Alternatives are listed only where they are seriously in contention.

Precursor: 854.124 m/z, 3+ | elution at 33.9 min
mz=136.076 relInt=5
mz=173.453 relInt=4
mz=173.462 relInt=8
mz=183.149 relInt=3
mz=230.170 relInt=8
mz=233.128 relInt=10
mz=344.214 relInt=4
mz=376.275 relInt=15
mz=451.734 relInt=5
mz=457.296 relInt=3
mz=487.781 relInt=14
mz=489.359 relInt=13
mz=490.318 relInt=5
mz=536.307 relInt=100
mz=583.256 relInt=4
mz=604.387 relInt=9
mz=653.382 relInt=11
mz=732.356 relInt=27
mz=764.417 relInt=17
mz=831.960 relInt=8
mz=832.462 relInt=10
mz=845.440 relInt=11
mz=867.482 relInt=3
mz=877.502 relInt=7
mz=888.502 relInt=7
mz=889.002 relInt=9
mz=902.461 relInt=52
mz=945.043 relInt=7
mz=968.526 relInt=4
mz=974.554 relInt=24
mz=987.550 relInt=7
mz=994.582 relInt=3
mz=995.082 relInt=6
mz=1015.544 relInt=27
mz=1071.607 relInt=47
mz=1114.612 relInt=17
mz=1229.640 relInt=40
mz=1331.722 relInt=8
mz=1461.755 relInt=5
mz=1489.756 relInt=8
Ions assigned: {"y1 +K[+229.1629]": 376.275, "y2 +I": 489.359, "y3 +D": 604.387, "y4 +C[+57.0215]": 764.417, "y5 +L": 877.502, "y6 +P": 974.554, "y6^2": 487.781, "y7 +P": 1071.607, "y7^2": 536.307, "y9 +PY": 1331.722, "b1 +[+229.1629]-N": 344.214, "b2 +L": 457.296, "b4 +C[+57.0215]D": 732.356, "b5 +L": 845.440, "b6 +G": 902.461, "b7 +I": 1015.544, "b8 +V": 1114.612, "b9 +D": 1229.640, "b11 +PY": 1489.756, "a7": 987.550, "a11": 1461.755, "internal PPLC[+57.0215]D": 583.256, "imm Y": 136.076, "cleaved tag": 230.170}
Candidates, best first: {"[+229.1629]-NLC[+57.0215]DLGIVDPYPPLC[+57.0215]DIK[+229.1629]": "confident, 99%"}
Calculated mass: 2559.3483 Da
Explained intensity: 82%
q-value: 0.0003
Source protein: Methionine aminopeptidase 2 (METAP2, P50579)
Organism: Homo sapiens
Measured neutral mass: 2559.350 Da
Order taken from the database: C3-D4, P10-Y11

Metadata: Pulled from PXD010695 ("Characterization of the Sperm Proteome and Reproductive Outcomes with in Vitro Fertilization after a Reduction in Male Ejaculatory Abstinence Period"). Taxon: Homo sapiens. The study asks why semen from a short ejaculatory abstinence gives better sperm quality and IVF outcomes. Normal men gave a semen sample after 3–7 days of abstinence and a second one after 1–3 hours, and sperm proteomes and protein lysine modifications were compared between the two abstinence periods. Sample conditions: material: sperm from semen; clinical group: normal. Digested with trypsin. Acquisition: HCD on Orbitrap Fusion.